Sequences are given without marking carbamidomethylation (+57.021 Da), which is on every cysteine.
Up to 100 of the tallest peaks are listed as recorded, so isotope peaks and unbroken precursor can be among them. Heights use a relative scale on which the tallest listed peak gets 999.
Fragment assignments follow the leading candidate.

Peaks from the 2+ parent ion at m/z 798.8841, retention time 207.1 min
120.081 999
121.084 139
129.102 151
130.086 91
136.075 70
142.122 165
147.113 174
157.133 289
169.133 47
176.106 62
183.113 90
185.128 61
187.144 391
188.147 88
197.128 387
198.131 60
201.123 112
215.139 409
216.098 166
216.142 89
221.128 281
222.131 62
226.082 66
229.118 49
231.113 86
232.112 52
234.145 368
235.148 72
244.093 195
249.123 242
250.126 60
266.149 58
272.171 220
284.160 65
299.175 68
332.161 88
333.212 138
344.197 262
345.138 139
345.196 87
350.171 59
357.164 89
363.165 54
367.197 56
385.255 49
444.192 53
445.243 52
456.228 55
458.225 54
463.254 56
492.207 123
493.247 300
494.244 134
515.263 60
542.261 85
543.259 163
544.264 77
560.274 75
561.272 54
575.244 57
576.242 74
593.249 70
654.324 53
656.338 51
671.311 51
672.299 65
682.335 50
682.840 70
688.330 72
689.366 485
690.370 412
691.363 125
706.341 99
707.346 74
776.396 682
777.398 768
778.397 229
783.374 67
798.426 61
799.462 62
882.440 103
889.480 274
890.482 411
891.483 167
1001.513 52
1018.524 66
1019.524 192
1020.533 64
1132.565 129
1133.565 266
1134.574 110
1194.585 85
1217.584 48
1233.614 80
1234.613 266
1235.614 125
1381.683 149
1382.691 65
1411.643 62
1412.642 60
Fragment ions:
272.171 → y2 +PR
385.255 → y3 +I
229.118 → b2 +DI
201.123 → a2
136.075 → immonium Y
Interpretation: DINEM(ox)TESIYIPR (60%)
Precursor neutral mass: 1595.754 Da
Probably co-isolated: ITFTNEISPVCVSK, 2+, precursor 797.91. Ions: y1 147.113, b2 215.139, y2 234.145, y3 333.212, b4 463.254, y4 493.247, y6 689.366, b6 706.341, y7 776.396, y8 889.480, y9 1018.524, y10 1132.565, y11 1233.614

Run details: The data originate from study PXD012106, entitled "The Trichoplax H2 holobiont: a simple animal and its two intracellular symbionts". The sample was sourced from Trichoplax sp. H2. Experimental condition: material: whole animals. The peptides result from digestion with trypsin. Tandem mass spectra were obtained on Q Exactive by means of HCD fragmentation.